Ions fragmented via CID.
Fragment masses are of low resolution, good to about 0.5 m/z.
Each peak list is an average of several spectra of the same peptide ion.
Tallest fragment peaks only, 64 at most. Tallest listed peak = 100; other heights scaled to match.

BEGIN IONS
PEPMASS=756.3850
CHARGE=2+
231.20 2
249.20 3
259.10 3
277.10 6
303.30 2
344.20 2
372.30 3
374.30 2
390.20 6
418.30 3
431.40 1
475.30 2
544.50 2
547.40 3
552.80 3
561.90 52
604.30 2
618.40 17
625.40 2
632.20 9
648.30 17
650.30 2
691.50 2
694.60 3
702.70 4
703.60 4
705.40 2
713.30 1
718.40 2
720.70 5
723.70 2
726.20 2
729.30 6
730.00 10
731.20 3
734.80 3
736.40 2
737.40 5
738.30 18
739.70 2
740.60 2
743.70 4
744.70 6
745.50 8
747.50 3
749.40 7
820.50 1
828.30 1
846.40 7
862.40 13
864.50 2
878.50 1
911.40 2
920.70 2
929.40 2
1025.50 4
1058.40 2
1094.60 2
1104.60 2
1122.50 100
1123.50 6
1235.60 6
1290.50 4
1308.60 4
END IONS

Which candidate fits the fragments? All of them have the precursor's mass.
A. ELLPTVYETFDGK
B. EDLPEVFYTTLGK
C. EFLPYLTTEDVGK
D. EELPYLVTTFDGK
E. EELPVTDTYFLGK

(C)

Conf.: secure
Peak labels: 1122.50 = y_10, 561.90 = y_10++, 618.40 = y_11++, 648.30 = y_6, 862.40 = y_8, 632.20 = b_5-H2O, 745.50 = b_6-H2O, 846.40 = b_7-H2O, 749.40 = y_7, 277.10 = b_2, 1235.60 = y_11, 1123.50 = y_10 isotope, 390.20 = b_3, 1025.50 = y_9, 1308.60 = b_11, 747.50 = precursor-H2O++, 552.80 = y_10-H2O++, 372.30 = b_3-H2O, 418.30 = y_4, 249.20 = a_2, 547.40 = y_5, 259.10 = b_2-H2O, 303.30 = y_3, 864.50 = b_7, 1104.60 = y_10-H2O, 650.30 = b_5